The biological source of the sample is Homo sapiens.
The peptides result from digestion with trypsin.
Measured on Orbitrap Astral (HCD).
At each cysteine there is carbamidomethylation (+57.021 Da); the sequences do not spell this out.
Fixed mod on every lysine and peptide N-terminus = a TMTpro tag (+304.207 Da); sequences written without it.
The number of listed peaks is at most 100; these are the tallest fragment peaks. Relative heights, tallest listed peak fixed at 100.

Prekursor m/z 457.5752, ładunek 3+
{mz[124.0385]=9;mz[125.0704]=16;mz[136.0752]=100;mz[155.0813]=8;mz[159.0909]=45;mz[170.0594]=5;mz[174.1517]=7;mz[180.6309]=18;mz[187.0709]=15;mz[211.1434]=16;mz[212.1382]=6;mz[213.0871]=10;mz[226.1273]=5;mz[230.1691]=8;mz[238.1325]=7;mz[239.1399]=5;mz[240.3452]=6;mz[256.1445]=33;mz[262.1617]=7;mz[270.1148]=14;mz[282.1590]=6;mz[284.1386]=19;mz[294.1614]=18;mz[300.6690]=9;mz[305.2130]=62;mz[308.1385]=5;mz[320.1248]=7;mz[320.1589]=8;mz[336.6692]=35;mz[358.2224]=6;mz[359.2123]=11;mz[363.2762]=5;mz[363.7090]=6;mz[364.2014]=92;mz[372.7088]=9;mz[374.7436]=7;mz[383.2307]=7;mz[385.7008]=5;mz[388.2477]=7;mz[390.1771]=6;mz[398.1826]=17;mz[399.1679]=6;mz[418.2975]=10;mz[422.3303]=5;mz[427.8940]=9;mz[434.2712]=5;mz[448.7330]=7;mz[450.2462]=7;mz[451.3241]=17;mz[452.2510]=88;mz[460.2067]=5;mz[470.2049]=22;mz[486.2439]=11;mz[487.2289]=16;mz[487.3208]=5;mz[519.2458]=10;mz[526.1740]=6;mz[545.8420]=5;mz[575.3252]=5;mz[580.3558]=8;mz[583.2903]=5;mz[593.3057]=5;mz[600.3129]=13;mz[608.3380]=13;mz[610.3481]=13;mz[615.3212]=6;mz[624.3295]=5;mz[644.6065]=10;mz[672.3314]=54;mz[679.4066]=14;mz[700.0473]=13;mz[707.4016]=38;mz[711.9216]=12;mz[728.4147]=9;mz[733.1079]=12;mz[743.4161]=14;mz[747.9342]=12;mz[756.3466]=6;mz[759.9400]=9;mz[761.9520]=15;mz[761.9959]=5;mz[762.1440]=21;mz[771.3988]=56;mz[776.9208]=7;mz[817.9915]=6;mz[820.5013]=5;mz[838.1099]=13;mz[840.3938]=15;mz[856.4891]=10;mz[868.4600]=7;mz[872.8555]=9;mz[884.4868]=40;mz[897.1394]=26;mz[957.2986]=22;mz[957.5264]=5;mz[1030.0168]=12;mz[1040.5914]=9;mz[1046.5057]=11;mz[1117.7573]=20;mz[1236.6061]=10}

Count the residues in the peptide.
9 residues in total.

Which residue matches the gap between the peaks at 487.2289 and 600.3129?
gap=113.0840; residue=leucine or isoleucine (L/I); residue mass=113.0841

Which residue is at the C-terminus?
It is alanine (A).

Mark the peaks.
390.1771: y3, 487.2289: y4, 600.3129: y5, 452.2510: b1, 615.3212: b2, 672.3314: b3, 771.3988: b4, 884.4868: b5, 187.0709: y2-NH3, 470.2049: y4-NH3, 583.2903: y5-NH3, 608.3380: b3-CH4SO, 707.4016: b4-CH4SO, 856.4891: a5, 320.1589: int YGV, 398.1826: int PWN, 136.0752: Y immonium, 159.0909: W immonium, 305.2130: tag ion

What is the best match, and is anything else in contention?
M(ox)YGVLPWNA
Est. probability: 99%

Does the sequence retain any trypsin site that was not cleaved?
Count: 0.

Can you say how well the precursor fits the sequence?
Taking 457.5748 as the calculated m/z, the error equals +0.9 ppm.

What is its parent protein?
Myelin proteolipid protein (PLP1, P60201), residues 206 to 214.